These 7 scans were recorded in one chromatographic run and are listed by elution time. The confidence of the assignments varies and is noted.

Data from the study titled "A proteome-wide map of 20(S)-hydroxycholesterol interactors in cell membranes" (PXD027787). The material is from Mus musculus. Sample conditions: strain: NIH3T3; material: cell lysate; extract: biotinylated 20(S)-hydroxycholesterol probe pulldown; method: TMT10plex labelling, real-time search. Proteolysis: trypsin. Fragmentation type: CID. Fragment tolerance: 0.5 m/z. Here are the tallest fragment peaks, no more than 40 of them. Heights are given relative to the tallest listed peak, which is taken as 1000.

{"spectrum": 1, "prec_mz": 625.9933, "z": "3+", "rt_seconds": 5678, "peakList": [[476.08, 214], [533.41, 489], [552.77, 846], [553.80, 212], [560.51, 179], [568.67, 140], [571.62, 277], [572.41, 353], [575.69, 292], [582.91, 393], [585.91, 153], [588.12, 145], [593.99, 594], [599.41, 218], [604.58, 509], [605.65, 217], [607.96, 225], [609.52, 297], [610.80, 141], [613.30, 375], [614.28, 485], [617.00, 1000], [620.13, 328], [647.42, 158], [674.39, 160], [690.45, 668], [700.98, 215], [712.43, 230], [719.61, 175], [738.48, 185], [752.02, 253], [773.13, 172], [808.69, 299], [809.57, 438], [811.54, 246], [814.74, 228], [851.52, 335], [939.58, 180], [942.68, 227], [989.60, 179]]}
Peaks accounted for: 613.30 [y4+], 712.43 [y5+], 811.54 [y6+], 939.58 [y7+], 609.52 [b3+], 738.48 [b4+], 809.57 [b5+], 533.41 [b7++], 582.91 [b8++], 700.98 [b10++], 851.52 [b12++], 620.13 [parent-H2O+++]
Sequence: [TMT6plex]-HLEEAQQVVHWDR (secure, 99%)
Chemical formula: C80[13C]4H127N24[15N]O24; Mass error: -0.5 ppm; Bonds covered: 9 of 12; Neutral mass: 1874.958 Da; Order taken from the database: H1-E3, W11-D12

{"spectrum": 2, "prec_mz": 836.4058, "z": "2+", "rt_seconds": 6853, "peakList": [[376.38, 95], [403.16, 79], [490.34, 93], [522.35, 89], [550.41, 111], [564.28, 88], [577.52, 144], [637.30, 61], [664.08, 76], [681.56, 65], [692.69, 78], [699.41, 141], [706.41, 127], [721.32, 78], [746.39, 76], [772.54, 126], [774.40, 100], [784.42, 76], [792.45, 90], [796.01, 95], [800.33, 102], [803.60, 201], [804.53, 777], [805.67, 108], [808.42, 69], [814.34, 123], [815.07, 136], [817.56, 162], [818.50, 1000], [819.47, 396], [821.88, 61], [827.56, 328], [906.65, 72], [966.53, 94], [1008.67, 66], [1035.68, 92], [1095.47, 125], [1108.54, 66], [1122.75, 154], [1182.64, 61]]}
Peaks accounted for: 550.41 [y4+], 664.08 [y5+], 746.39 [b5+], 1008.67 [b7+], 1122.75 [b8+], 827.56 [parent-H2O++]
Sequence: [TMT6plex]-TMNLGDFNDIM[Oxidation]R (probable, 90%)
Chemical formula: C67[13C]4H115N18[15N]O23S2; Mass error: +0.7 ppm; Bonds covered: 3 of 11; Neutral mass: 1670.797 Da; Order taken from the database: T1-G5, D6-F7, D9-R12

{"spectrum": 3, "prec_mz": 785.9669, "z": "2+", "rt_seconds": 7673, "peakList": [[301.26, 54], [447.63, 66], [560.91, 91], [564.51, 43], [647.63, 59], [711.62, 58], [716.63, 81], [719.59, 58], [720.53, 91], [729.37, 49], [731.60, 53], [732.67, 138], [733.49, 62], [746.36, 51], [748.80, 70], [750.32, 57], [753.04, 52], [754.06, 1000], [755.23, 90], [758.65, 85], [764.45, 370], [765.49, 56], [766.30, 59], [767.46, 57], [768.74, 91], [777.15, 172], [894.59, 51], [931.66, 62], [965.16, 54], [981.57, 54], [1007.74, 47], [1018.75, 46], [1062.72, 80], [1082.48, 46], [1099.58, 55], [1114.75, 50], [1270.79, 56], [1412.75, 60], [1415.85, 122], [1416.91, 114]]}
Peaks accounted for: 564.51 [y4+], 1099.58 [y9+], 1270.79 [y11+], 301.26 [b1+], 894.59 [b7+], 1007.74 [b8+], 560.91 [b9++], 981.57 [y8-NH3+], 777.15 [parent-H2O++]
Sequence: [TMT6plex]-AGNTIHAILLYR (secure, 99%)
Chemical formula: C69[13C]4H120N19[15N]O18; Mass error: -0.1 ppm; Bonds covered: 5 of 11; Neutral mass: 1569.919 Da; Order taken from the database: G2-N3, T4-A7, L10-R12

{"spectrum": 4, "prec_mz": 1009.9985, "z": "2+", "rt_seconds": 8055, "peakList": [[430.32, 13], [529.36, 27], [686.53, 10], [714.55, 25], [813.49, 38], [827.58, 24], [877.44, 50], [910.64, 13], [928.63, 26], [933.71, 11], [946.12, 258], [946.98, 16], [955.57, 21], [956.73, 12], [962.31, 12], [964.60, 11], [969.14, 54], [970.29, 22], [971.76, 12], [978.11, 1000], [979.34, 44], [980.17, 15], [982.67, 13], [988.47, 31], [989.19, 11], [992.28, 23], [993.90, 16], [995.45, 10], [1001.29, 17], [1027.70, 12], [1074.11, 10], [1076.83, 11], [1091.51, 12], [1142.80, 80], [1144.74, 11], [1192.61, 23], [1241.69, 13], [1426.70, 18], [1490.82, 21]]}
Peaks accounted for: 877.44 [y7+], 1192.61 [y10+], 1490.82 [y13+], 529.36 [b3+], 714.55 [b5+], 827.58 [b6+], 928.63 [b7+], 1027.70 [b8+], 1142.80 [b9+], 910.64 [b7-H2O+]
Sequence: [TMT6plex]-TVVGQITVDMM[Oxidation]YGGM[Oxidation]R (outside chance, 35%); or [TMT6plex]-TVVGQITVDM[Oxidation]M[Oxidation]YGGMR (outside chance, 30%); or [TMT6plex]-TVVGQITVDM[Oxidation]MYGGM[Oxidation]R (outside chance, 25%)
Positional isomers that this scan does not fully resolve.
Neutral mass: 2017.982 Da

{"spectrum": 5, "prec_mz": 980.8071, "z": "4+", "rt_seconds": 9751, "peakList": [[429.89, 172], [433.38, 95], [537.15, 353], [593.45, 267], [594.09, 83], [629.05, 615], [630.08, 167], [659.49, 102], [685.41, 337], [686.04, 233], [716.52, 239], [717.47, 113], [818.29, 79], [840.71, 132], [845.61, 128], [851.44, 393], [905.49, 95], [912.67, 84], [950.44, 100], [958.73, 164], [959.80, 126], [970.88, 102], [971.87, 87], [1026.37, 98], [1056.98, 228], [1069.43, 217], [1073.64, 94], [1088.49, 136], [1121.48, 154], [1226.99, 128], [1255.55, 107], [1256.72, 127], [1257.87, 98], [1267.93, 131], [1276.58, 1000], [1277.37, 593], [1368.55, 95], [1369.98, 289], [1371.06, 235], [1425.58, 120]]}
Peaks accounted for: 433.38 [y2+], 659.49 [y4+], 716.52 [y5+], 845.61 [y6+], 958.73 [y7+], 1073.64 [y8+], 970.88 [y14++], 1056.98 [y16++], 1121.48 [y17++], 1276.58 [y20++], 851.44 [y20+++], 1368.55 [y22++], 429.89 [b4++], 537.15 [b6++], 593.45 [b7++], 1256.72 [b8+], 629.05 [b8++], 1369.98 [b9+], 685.41 [b9++], 818.29 [b17+++], 1026.37 [b23+++], 1069.43 [b24+++], 840.71 [b12++ or b4-H2O+], 912.67 [y22+++ or b20+++], 717.47 [y5+ isotope], 959.80 [y7+ isotope], 1257.87 [b8+ isotope], 1371.06 [b9+ isotope]
Sequence: [TMT6plex]-VK[TMT6plex]GDVDLALPNVEGDLK[TMT6plex]GPEIDIEGPEGK[TMT6plex] (secure, 99%)
Chemical formula: C163[13C]16H295N37[15N]4O55; Mass error: +0.7 ppm; Bonds covered: 15 of 28; Neutral mass: 3919.199 Da; Order taken from the database: V1-D4, V5-D6, P10-V12, G14-D15, L16-K17, G18-I21, P26-E27, G28-K29

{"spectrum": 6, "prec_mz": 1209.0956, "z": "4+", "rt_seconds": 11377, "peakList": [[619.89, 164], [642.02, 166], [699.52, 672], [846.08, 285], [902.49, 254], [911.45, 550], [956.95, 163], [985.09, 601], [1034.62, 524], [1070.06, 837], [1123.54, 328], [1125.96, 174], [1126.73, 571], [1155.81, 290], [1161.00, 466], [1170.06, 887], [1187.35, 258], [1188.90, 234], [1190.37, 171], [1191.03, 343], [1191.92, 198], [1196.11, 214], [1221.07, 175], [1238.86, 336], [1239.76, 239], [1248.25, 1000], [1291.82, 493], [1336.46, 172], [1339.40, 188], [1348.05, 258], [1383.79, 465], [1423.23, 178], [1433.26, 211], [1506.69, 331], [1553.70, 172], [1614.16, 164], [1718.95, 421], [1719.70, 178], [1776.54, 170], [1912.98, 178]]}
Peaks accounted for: 1123.54 [y9+], 619.89 [y10++], 1912.98 [y16+], 956.95 [y16++], 1248.25 [y22++], 1291.82 [y23++], 1348.05 [y24++], 1383.79 [y25++], 1433.26 [y26++], 1614.16 [y29++], 1718.95 [y31++], 1776.54 [y32++], 642.02 [b7++], 699.52 [b8++], 985.09 [b13++], 1034.62 [b14++], 1070.06 [b15++], 1126.73 [b16++], 1170.06 [b17++], 1423.23 [b35+++], 1339.40 [y24-H2O++], 846.08 [b11-H2O++], 911.45 [b12++ or y7-H2O+], 1506.69 [y27++ or y38+++]
Sequence: [TMT6plex]-SSDC[Carbamidomethyl]MK[TMT6plex]DDPITLFVALSPQGTAQGELFLDDGHTFNYQTR (probable, 90%)
Chemical formula: C206[13C]8H328N52[15N]2O69S2; Mass error: +1.3 ppm; Bonds covered: 12 of 38; Neutral mass: 4832.353 Da; Order taken from the database: S1-D7, P9-I10, T11-F13, P18-Q23, G24-D29, G31-N35, Y36-R39

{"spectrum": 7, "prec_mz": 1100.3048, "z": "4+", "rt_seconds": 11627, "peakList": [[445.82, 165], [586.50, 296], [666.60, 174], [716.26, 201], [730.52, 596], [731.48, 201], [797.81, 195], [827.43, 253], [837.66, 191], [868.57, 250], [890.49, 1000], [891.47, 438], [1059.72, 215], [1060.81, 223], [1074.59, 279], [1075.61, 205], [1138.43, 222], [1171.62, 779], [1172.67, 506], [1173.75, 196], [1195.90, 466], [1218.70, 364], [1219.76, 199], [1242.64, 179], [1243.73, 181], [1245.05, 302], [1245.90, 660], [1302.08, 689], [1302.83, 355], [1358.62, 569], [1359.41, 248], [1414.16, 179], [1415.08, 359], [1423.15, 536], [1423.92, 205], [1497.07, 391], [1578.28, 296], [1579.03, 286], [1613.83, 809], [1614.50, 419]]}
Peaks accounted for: 730.52 [y4+], 890.49 [y5+], 445.82 [y5++], 1218.70 [b9+], 666.60 [b10++], 716.26 [b11++], 837.66 [b13++], 1138.43 [b16++], 1195.90 [b17++], 1245.05 [b18++], 1302.08 [b19++], 1358.62 [b20++], 1423.15 [b21++], 1578.28 [b23++], 1613.83 [b24++], 731.48 [y4+ isotope], 891.47 [y5+ isotope], 1219.76 [b9+ isotope]
Sequence: [TMT6plex]-VVVAENFDDIVNEEDK[TMT6plex]DVLIEFYAPWC[Carbamidomethyl]GHC[Carbamidomethyl]K[TMT6plex] (probable, 90%)
Chemical formula: C190[13C]12H304N43[15N]3O59S2; Mass error: -1.3 ppm; Bonds covered: 14 of 30; Neutral mass: 4397.190 Da; Order taken from the database: V1-D9, N12-E13, E14-K16, F22-Y23, P25-W26, G28-K31